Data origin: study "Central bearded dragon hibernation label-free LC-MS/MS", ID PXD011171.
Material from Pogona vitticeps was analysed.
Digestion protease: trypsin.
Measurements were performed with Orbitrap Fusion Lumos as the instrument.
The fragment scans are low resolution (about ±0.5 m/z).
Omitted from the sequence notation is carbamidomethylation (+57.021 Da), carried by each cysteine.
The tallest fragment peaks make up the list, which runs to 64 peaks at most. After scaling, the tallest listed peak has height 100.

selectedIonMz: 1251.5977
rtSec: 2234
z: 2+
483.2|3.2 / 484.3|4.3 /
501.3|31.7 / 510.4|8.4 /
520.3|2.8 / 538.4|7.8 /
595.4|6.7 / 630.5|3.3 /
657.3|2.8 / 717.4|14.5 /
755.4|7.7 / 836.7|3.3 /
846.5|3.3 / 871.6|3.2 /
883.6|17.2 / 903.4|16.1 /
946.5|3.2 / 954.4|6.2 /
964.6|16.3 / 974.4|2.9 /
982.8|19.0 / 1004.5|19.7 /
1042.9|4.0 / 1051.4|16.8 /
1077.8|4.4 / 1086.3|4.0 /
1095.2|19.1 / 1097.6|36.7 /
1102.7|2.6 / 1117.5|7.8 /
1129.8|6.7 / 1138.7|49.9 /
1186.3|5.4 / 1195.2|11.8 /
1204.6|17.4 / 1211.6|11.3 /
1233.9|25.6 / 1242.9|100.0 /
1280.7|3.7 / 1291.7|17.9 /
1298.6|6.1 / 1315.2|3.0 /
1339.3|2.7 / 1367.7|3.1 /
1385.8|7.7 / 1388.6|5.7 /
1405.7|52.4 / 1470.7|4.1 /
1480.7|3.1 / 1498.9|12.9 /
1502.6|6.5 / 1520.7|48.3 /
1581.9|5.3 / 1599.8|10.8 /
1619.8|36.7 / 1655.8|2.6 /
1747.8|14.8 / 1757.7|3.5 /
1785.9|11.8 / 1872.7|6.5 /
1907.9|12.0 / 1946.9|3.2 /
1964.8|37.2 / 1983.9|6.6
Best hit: IISSHGCKVDNSSLTGESEPQTR [near certain]
Precursor mass error: -0.3 ppm; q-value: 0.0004; From protein: Sodium/potassium-transporting ATPase subunit alpha (LOC110081459, A0ABM5F4D5); Location: 210-232; Neutral mass: 2501.181 Da
Matched peaks: 483.2 -> y4-H2O, 484.3 -> y4-NH3, 501.3 -> y4, 510.4 -> a5, 520.3 -> b5-H2O, 538.4 -> b5, 595.4 -> b6, 630.5 -> y5, 717.4 -> y6, 755.4 -> b7, 846.5 -> y7, 883.6 -> b8, 903.4 -> y8, 964.6 -> b9-H2O, 1004.5 -> y9, 1051.4 -> y19²⁺, 1095.2 -> y20²⁺, 1097.6 -> b10, 1117.5 -> y10, 1138.7 -> y21²⁺, 1195.2 -> y22²⁺, 1204.6 -> y11, 1211.6 -> b11, 1242.9 -> prec-H2O²⁺, 1280.7 -> b12-H2O, 1291.7 -> y12, 1298.6 -> b12, 1367.7 -> b13-H2O, 1385.8 -> b13, 1388.6 -> y13-NH3, 1405.7 -> y13, 1470.7 -> a14, 1480.7 -> b14-H2O, 1498.9 -> b14, 1502.6 -> y14-H2O, 1520.7 -> y14, 1581.9 -> b15-H2O, 1599.8 -> b15, 1619.8 -> y15, 1747.8 -> y16, 1785.9 -> b17, 1907.9 -> y17, 1946.9 -> y18-H2O, 1964.8 -> y18, 1983.9 -> b19-H2O